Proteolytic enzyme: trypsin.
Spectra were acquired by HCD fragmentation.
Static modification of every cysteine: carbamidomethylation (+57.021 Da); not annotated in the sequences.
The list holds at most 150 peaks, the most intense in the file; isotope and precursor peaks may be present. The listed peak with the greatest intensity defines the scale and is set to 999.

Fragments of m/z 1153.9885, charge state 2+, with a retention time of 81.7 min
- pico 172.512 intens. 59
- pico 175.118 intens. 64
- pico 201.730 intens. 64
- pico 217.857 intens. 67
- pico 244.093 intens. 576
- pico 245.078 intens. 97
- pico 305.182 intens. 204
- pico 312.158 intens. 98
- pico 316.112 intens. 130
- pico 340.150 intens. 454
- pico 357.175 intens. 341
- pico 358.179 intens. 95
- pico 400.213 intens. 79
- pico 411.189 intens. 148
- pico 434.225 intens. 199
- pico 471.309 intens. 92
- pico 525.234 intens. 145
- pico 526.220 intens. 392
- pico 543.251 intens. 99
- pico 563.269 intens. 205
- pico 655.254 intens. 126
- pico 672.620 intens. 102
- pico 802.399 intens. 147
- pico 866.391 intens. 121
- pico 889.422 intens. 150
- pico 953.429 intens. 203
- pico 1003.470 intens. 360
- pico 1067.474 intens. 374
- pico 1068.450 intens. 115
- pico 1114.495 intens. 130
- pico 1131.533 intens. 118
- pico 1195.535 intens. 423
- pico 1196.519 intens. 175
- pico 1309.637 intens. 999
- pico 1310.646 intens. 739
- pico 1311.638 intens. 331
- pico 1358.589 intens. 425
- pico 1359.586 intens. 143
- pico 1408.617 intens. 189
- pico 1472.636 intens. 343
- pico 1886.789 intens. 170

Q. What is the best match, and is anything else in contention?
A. QDIADEYNYQNSGM(+15.99)VEEGTK
Match confidence: near certain, 99%

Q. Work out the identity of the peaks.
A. b2 244.093; b3-NH3 340.150; y12 1358.589; y11 1195.535; b5-NH3 526.220; y10 1067.474; y10-CH4SO 1003.470; y13 1472.636; b3 357.175; y5 563.269; y3 305.182; y9 953.429; y4 434.225; y9-CH4SO 889.422; b4-NH3 411.189; y8-CH4SO 802.399; b5-H2O 525.234; y12 M+1 1359.586; int. ADE 316.112; b6-NH3 655.254; y8 866.391; y11-CH4SO 1131.533; b5 543.251; int. DE 245.078; b3 M+1 358.179